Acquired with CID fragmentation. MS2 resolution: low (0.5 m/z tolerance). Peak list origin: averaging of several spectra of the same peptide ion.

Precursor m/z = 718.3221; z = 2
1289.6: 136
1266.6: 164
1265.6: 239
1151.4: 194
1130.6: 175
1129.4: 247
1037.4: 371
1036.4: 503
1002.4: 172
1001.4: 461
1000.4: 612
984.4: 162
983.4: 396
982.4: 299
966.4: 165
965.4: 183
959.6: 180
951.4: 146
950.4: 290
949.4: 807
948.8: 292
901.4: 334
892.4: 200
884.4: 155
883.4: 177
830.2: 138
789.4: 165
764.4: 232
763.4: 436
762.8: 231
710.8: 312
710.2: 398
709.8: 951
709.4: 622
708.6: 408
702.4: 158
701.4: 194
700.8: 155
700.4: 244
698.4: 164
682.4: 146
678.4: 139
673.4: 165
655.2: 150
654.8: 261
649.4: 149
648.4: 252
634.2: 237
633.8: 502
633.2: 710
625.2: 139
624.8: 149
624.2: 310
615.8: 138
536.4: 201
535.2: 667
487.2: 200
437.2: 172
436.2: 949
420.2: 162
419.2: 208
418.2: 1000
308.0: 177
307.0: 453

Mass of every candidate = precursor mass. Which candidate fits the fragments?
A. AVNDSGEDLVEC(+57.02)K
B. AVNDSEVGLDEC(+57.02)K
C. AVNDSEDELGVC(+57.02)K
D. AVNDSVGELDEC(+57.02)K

AVNDSGEDLVEC(+57.02)K, listed as A.

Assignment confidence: high, 99%
Ions assigned: 307.0 y2, 436.2 y3, 437.2 y3 isotope, 487.2 b5, 535.2 y4, 633.2 y11++, 648.4 y5, 655.2 b7-H2O, 673.4 b7, 709.4 precursor-H2O++, 763.4 y6, 764.4 y6 isotope, 883.4 b9-H2O, 892.4 y7, 901.4 b9, 949.4 y8, 950.4 y8 isotope, 982.4 b10-H2O, 983.4 b10-NH3, 984.4 b10-NH3 isotope, 1000.4 b10, 1001.4 b10 isotope, 1036.4 y9, 1037.4 y9 isotope, 1129.4 b11, 1130.6 b11 isotope, 1151.4 y10, 1265.6 y11, 1266.6 y11 isotope, 1289.6 b12